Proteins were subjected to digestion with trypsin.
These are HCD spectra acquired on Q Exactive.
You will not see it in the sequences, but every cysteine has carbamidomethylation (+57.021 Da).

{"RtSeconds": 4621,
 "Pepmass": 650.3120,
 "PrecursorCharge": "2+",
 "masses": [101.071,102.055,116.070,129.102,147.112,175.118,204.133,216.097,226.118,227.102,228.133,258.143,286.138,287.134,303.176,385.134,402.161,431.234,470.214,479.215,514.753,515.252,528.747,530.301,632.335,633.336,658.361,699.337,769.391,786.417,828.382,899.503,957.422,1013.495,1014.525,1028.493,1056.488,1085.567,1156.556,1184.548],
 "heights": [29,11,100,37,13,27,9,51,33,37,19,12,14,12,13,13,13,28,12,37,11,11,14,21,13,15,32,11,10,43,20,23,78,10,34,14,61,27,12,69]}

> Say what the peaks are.
y1 +P = 116.070; b6 = 699.337; b7 +E = 828.382; b8 +E = 957.422; b8²⁺ = 479.215; b9 +V = 1056.488; b9²⁺ = 528.747; b10 +Q = 1184.548; y2-H2O = 226.118; y2-NH3 = 227.102; b8-H2O²⁺ = 470.214; a9 = 1028.493; a10 = 1156.556; internal VQ = 228.133; immonium Q = 101.071; immonium E = 102.055

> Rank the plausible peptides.
LDREGQEEVQP
Confidence: 0.99

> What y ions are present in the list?
y1.

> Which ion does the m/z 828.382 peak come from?
mz=828.382; ion=b7; description=the first 7 residues (LDREGQE), charge 1+

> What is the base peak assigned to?
At m/z 116.070 the ion is y1, which denotes the last residue (P), charge 1+.